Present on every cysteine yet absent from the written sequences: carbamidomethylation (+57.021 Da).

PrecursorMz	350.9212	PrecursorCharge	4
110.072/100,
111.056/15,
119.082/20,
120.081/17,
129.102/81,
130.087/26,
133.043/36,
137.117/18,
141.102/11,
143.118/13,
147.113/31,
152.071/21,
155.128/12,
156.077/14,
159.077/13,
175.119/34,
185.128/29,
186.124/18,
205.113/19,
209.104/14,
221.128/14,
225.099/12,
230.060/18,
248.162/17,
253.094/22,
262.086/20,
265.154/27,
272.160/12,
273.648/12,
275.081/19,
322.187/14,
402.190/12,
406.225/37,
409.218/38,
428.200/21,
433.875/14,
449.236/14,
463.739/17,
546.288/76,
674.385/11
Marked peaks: 147.113 -> y_1 | 248.162 -> y_2 | 449.236 -> y_4 | 546.288 -> y_5 | 273.648 -> y_5 2+ | 674.385 -> y_6 | 406.225 -> y_7 2+ | 463.739 -> y_8 2+ | 433.875 -> y_11 3+ | 262.086 -> b_2 | 129.102 -> y_1-H2O | 130.087 -> y_1-NH3 | 225.099 -> int(N[Deamidated]H-CO) | 253.094 -> int(N[Deamidated]H) | 275.081 -> int(CN) | 110.072 -> imm(H) | 133.043 -> imm(C(cam))
Peptide candidates: {"TCNVN[Deamidated]HKPSNTK": 0.85, "TCN[Deamidated]VNHKPSNTK": 0.15}
The fragments leave the site open.
PTMs: deamidation on N5
Molecular formula: C56H93N19O21S
Calculated mass: 1399.6514 Da
Bond coverage: 9 of 11
Protein: Immunoglobulin heavy constant gamma 3 (IGHG3, P01860)
Order not shown by the fragments: N3-V4, S9-N10

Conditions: This one is from Homo sapiens. The sample: material: formalin-fixed paraffin-embedded tumor tissue; clinical group: diffuse large B-cell lymphoma; mixed: patient tumor and super-SILAC cell line standard; extract: tryptic peptides, strong anion exchange fractionation. The data were collected using HCD fragmentation.